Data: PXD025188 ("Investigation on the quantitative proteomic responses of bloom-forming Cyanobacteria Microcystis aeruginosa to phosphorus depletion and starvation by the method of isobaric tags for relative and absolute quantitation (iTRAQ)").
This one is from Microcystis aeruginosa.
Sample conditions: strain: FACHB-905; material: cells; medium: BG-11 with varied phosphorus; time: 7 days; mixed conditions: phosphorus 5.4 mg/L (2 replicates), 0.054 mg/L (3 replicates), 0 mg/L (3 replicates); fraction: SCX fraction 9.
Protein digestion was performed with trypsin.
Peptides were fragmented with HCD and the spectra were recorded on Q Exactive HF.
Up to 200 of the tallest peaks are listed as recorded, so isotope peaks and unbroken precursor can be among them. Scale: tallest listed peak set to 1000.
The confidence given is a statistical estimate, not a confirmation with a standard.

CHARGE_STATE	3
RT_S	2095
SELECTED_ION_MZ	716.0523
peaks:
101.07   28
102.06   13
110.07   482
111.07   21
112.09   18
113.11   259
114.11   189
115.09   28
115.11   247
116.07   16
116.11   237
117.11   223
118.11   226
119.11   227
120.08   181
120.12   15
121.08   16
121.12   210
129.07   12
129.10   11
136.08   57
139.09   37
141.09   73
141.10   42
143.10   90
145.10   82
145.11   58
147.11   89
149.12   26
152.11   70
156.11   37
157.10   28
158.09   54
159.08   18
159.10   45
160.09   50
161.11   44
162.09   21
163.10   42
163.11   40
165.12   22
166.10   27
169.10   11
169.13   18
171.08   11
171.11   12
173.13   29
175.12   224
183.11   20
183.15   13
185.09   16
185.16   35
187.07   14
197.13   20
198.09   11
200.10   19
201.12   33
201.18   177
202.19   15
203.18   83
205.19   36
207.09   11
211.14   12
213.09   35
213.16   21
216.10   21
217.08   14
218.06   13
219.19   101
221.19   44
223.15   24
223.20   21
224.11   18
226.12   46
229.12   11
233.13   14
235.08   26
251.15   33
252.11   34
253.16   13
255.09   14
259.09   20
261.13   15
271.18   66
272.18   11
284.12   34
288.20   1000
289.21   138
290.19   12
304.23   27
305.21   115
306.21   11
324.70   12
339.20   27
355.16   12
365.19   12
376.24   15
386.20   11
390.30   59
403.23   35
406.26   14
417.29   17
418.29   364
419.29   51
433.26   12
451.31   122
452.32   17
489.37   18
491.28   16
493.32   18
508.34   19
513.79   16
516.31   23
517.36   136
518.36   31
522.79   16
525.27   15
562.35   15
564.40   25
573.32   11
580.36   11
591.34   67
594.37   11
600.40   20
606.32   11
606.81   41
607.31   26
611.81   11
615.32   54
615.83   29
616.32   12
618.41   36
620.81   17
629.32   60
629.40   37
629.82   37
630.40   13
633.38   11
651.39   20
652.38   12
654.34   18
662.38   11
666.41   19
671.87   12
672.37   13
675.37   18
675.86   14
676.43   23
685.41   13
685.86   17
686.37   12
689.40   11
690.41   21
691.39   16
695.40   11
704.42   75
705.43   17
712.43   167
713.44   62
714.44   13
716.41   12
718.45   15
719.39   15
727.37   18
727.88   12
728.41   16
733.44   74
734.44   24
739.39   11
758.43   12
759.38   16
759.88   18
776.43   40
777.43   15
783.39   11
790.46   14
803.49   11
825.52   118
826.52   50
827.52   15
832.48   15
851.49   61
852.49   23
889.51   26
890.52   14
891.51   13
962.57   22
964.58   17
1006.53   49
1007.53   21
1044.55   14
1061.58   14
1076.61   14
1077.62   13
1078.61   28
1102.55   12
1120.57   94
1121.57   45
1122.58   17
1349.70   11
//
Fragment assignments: 175.12 -> y1 +R | 288.20 -> y2 +L | 403.23 -> y3 +D | 516.31 -> y4 +L | 629.40 -> y5 +L | 776.43 -> y6 +M[Oxidation] | 889.51 -> y7 +L | 513.79 -> y8^2+ +H | 418.29 -> b1 +[iTRAQ8plex]-I | 517.36 -> b2 +V | 618.41 -> b3 +T | 733.44 -> b4 +D | 790.46 -> b5 +G | 891.51 -> b6 +T | 1006.53 -> b7 +D | 1120.57 -> b8 +N | 629.32 -> b9^2+ +H | 685.86 -> b10^2+ +L | 759.38 -> b11^2+ +M[Oxidation] | 158.09 -> y1-NH3 | 271.18 -> y2-NH3 | 386.20 -> y3-NH3 | 712.43 -> y6-CH4SO | 825.52 -> y7-CH4SO | 962.57 -> y8-CH4SO | 1076.61 -> y9-CH4SO | 1349.70 -> y12-CH4SO | 600.40 -> b3-H2O | 1102.55 -> b8-H2O | 620.81 -> b9-NH3^2+ | 390.30 -> a1 | 489.37 -> a2 | 159.08 -> internal GT | 173.13 -> internal VT-CO | 183.11 -> internal VT-H2O | 201.12 -> internal VT | 217.08 -> internal TD | 223.15 -> internal HL-CO | 224.11 -> internal NH-CO | 229.12 -> internal LD | 233.13 -> internal LM[Oxidation]-CO | 251.15 -> internal HL | 252.11 -> internal NH | 261.13 -> internal LM[Oxidation] | 365.19 -> internal NHL | 110.07 -> immonium H | 112.09 -> immonium R-NH3 | 113.11 -> reporter | 114.11 -> reporter | 115.11 -> reporter | 116.11 -> reporter | 117.11 -> reporter | 118.11 -> reporter | 119.11 -> reporter | 120.12 -> reporter | 121.12 -> reporter | 111.07 -> immonium H M+1 | 272.18 -> y2-NH3 M+1 | 289.21 -> y2 M+1 | 419.29 -> b1 M+1 | 518.36 -> b2 M+1 | 629.82 -> b9^2+ M+1 | 630.40 -> y5 M+1 | 713.44 -> y6-CH4SO M+1 | 714.44 -> y6-CH4SO M+2 | 734.44 -> b4 M+1 | 759.88 -> b11^2+ M+1 | 777.43 -> y6 M+1 | 826.52 -> y7-CH4SO M+1 | 827.52 -> y7-CH4SO M+2 | 890.52 -> y7 M+1 | 1007.53 -> b7 M+1 | 1077.62 -> y9-CH4SO M+1 | 1121.57 -> b8 M+1 | 1122.58 -> b8 M+2
Candidate: [iTRAQ8plex]-IVTDGTDNHLM[Oxidation]LLDLR
Certainty: very strong, 99%
Modifications: an iTRAQ 8-plex tag on the N-terminus and oxidation on M11
Calculated monoisotopic mass: 2145.1407 Da
Intensity explained: 62%
Bonds covered: 15 of 15
Species: Microcystis aeruginosa
Measured neutral mass: 2145.135 Da
Order not fixed by the main ion series: none